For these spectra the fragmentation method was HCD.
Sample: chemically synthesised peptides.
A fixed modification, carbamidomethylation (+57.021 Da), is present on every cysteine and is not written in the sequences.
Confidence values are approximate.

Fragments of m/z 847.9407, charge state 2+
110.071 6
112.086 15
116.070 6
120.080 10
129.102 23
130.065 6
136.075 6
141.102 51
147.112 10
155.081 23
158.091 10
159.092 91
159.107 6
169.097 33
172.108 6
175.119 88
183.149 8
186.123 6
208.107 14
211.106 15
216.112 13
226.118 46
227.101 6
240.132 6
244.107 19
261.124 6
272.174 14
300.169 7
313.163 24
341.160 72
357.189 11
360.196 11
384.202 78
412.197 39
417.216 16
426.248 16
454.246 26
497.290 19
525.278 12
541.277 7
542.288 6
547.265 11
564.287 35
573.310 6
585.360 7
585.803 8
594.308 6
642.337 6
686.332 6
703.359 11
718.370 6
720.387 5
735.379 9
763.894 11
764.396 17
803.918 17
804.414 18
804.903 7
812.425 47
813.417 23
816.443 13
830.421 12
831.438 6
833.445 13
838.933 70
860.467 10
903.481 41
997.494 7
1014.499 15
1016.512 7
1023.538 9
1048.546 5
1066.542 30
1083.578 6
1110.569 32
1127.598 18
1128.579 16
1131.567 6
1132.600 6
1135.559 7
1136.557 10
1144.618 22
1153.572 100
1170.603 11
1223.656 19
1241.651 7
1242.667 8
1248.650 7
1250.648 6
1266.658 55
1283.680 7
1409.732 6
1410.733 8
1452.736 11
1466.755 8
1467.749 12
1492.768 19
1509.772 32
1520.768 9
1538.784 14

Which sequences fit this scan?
{"APGWLSYSLRFGGQR": "secure"}

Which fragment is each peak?
- y(1)+, 175.119
- y(3)+, 360.196
- y(4)+, 417.216
- y(5)+, 564.287
- y(6)+, 720.387
- y(9)+, 1083.578
- y(9)++, 542.288
- y(10)+, 1170.603
- y(10)++, 585.803
- y(11)+, 1283.680
- y(11)++, 642.337
- y(12)++, 735.379
- y(13)++, 763.894
- y(14)++, 812.425
- b(2)+, 169.097
- b(3)+, 226.118
- b(4)+, 412.197
- b(5)+, 525.278
- b(14)+, 1520.768
- y(1)-NH3+, 158.091
- y(5)-NH3+, 547.265
- y(6)-NH3+, 703.359
- y(7)-NH3+, 816.443
- y(8)-NH3+, 903.481
- y(9)-NH3+, 1066.542
- y(10)-NH3+, 1153.572
- y(11)-NH3+, 1266.658
- y(12)-NH3+, 1452.736
- y(13)-NH3+, 1509.772
- y(14)-NH3++, 803.918
- b(3)-H2O+, 208.107
- b(6)-H2O+, 594.308
- a(2)+, 141.102
- a(4)+, 384.202
- a(14)+, 1492.768
- p-H2O++, 838.933
- int. PG, 155.081
- int. GW-CO, 216.112
- int. GW, 244.107
- int. WL-CO, 272.174
- int. WL, 300.169
- int. PGW, 341.160
- int. GWL, 357.189
- int. PGWL, 454.246
- int. PGWLS, 541.277
- Imm-R-NH3, 112.086
- Imm-F, 120.080
- Imm-Y, 136.075
- Imm-W, 159.092
- y(13)++ 13C, 764.396
- y(14)-NH3++ 13C, 804.414

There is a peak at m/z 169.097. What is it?
It is b(2)+ at m/z 169.097: the first 2 residues (AP), charge 1+.